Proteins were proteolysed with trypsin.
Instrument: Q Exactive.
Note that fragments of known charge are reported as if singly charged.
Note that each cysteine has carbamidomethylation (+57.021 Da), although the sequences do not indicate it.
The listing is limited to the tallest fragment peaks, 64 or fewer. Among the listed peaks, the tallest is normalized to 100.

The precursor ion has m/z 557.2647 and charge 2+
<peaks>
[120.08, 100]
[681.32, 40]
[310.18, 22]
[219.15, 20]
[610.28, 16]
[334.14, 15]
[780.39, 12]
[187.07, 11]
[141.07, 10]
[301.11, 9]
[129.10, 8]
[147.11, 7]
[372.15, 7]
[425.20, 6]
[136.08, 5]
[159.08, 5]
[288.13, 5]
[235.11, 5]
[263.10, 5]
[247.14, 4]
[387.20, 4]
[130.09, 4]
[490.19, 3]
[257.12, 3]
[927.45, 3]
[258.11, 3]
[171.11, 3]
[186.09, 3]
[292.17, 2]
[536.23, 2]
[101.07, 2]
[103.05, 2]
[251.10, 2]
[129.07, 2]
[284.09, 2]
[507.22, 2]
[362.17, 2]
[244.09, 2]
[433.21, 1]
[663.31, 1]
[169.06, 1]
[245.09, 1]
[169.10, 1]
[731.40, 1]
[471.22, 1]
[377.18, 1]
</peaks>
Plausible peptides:
* ADFVAGQDYK [confident]
Calculated mass: 1112.5138 Da
Mass error: +0.9 ppm
Matched intensity: 90%
Bonds covered: 7 of 9
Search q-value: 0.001
Peptide ends: one end was not made by the enzyme
Order not shown by the fragments: A1-D2, G6-Q7
Marked peaks: 101.07 Q immonium, 120.08 F immonium, 129.07 int. AG, 129.10 y1-H2O, 130.09 y1-NH3, 136.08 Y immonium, 147.11 y1, 159.08 a2, 169.06 b2-H2O, 171.11 int. VA, 186.09 int. GQ, 187.07 b2, 219.15 int. FV-CO, 235.11 int. DF-CO, 244.09 int. QD, 247.14 int. FV, 257.12 int. AGQ, 263.10 int. DF, 292.17 y2-H2O, 301.11 int. GQD, 310.18 y2, 334.14 b3, 362.17 int. DFV, 372.15 int. AGQD, 425.20 y3, 433.21 b4, 536.23 y4-NH3, 610.28 y5, 663.31 y6-H2O, 681.32 y6, 780.39 y7, 927.45 y8